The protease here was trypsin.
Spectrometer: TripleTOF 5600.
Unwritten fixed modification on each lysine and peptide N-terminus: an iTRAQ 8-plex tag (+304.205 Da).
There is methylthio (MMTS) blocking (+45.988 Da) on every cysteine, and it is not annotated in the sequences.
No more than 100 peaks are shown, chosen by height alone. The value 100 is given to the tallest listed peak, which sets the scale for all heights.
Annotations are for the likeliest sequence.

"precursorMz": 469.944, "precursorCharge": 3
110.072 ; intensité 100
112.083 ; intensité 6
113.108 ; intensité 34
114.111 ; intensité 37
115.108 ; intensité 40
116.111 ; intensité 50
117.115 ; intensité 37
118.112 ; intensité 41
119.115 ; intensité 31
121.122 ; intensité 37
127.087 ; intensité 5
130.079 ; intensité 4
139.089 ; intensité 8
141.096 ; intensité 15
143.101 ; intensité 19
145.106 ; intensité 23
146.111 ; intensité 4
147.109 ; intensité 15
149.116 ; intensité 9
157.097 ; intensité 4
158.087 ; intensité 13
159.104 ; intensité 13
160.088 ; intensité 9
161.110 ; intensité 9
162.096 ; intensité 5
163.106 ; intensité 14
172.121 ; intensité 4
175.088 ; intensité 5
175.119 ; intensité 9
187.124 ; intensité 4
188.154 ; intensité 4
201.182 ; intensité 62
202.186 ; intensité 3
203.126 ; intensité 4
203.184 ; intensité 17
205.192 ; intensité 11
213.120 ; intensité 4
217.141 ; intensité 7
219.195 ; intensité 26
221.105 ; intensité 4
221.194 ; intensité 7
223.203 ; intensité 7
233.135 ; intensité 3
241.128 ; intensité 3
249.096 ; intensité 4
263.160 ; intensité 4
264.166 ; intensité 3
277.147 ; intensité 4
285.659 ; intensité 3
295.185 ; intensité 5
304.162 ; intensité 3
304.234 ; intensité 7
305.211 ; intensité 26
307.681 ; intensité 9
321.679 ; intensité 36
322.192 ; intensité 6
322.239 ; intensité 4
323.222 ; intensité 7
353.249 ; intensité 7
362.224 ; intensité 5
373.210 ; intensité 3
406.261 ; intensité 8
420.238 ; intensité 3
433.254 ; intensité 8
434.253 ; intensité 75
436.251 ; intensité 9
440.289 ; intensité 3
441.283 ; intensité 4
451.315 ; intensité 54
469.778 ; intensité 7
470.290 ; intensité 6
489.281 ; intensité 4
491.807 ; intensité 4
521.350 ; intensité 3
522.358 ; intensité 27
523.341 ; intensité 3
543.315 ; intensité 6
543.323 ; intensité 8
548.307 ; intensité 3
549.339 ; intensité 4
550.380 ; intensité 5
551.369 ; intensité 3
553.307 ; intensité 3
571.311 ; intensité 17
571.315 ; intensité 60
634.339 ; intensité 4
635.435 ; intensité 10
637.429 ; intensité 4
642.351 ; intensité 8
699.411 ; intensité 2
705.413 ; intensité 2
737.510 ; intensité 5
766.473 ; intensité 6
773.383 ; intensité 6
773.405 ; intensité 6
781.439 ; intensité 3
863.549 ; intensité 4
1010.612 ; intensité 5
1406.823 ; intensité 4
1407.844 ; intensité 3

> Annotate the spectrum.
| m/z | ion |
|---|---|
| 451.315 | y(1) |
| 522.358 | y(2) |
| 635.435 | y(3) |
| 766.473 | y(4) |
| 434.253 | b(1) |
| 571.315 | b(2) |
| 642.351 | b(3) |
| 321.679 | b(3)²⁺ |
| 773.383 | b(4) |
| 553.307 | b(2)-H2O |
| 406.261 | a(1) |
| 543.323 | a(2) |
| 110.072 | immonium H |
| 305.211 | cleaved tag |
| 113.108 | reporter ion |
| 114.111 | reporter ion |
| 115.108 | reporter ion |
| 116.111 | reporter ion |
| 117.115 | reporter ion |
| 118.112 | reporter ion |
| 119.115 | reporter ion |
| 121.122 | reporter ion |

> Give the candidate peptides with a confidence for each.
EHAMLAK
Confidence: very strong, 99%

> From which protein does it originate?
Eukaryotic peptide chain release factor GTP-binding subunit ERF3B (GSPT2, Q8IYD1), residues 331 to 337 (other genes whose proteins hold it: 1).

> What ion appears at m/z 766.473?
The signal at m/z 766.473 is annotated y(4): the last 4 residues (MLAK), charge 1+.